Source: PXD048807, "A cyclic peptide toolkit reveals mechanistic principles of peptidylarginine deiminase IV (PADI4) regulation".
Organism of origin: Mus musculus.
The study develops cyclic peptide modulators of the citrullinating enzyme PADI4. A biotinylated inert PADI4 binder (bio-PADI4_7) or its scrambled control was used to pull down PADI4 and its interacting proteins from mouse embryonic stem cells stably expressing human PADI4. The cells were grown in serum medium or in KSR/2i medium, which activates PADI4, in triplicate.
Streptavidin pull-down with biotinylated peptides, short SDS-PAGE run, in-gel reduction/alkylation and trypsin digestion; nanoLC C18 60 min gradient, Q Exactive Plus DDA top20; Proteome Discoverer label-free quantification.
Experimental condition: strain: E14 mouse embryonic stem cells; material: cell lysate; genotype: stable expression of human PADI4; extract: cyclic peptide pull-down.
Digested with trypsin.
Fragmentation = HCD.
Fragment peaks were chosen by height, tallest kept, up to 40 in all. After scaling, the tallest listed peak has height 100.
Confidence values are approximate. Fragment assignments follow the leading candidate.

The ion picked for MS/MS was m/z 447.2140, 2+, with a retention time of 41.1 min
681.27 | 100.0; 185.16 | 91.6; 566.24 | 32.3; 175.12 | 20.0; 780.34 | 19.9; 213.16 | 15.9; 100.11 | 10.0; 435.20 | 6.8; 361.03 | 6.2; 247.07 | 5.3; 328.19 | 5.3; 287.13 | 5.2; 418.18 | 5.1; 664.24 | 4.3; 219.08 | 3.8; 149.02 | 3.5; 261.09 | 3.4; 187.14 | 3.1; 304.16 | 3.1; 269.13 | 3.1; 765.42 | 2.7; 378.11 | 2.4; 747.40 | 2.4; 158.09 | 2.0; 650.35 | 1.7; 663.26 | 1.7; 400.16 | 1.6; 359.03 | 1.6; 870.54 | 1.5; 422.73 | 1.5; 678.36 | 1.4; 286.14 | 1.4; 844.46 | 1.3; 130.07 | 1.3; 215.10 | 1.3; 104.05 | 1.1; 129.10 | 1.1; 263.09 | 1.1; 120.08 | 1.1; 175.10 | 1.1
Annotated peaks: 175.12 [y_1] | 304.16 [y_2] | 435.20 [y_3] | 566.24 [y_4] | 681.27 [y_5] | 780.34 [y_6] | 213.16 [b_2] | 328.19 [b_3] | 158.09 [y_1-17] | 287.13 [y_2-17] | 418.18 [y_3-17] | 663.26 [y_5-18] | 664.24 [y_5-17] | 185.16 [a_2] | 215.10 [int. VD] | 219.08 [int. DM-28] | 247.07 [int. DM] | 261.09 [int. ME] | 263.09 [int. MM] | 378.11 [int. DMM] | 104.05 [imm(M)]
Best hit: LVDMMER (secure)
Modified residues: none
Mass error: -1.4 ppm
Matched intensity: 87%
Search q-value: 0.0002
Measured neutral mass: 892.413 Da
Order not fixed by the main ion series: none